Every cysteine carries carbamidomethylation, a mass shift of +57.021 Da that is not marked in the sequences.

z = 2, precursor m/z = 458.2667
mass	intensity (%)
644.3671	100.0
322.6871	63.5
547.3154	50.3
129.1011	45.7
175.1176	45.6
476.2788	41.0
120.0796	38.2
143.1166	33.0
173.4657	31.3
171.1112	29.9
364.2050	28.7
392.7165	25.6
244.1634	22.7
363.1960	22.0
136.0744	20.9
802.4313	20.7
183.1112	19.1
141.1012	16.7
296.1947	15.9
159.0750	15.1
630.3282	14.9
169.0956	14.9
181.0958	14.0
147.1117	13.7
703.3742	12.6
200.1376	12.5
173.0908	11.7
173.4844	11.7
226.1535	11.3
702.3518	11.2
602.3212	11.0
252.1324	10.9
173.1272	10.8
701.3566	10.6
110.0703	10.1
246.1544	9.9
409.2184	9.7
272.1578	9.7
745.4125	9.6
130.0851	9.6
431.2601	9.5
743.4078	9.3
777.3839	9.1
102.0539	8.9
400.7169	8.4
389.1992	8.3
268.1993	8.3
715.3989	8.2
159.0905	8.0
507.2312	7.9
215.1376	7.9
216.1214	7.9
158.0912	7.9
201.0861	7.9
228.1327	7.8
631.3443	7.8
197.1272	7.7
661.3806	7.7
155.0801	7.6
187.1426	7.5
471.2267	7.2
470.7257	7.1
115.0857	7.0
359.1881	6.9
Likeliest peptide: TLGLGTTPR
ID confidence: low, 60%
Alternative assignments: SIISRDPK, very low, 5%
More than one peptide fits the precursor and some of the fragments.
Identified fragments (best match): 175.1176 -> y1+, 322.6871 -> y6++, 215.1376 -> b2+, 272.1578 -> b3+, 158.0912 -> y1-NH3+, 197.1272 -> b2-H2O+, 187.1426 -> a2+, 244.1634 -> a3+, 228.1327 -> internal GLG

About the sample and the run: Taxonomy: Labeo rohita. Sample details: material: intestine tissue; treatment: vehicle (PBS injection); time: 48 hours post infection. Proteins were subjected to digestion with trypsin. Acquisition: HCD on Orbitrap Fusion.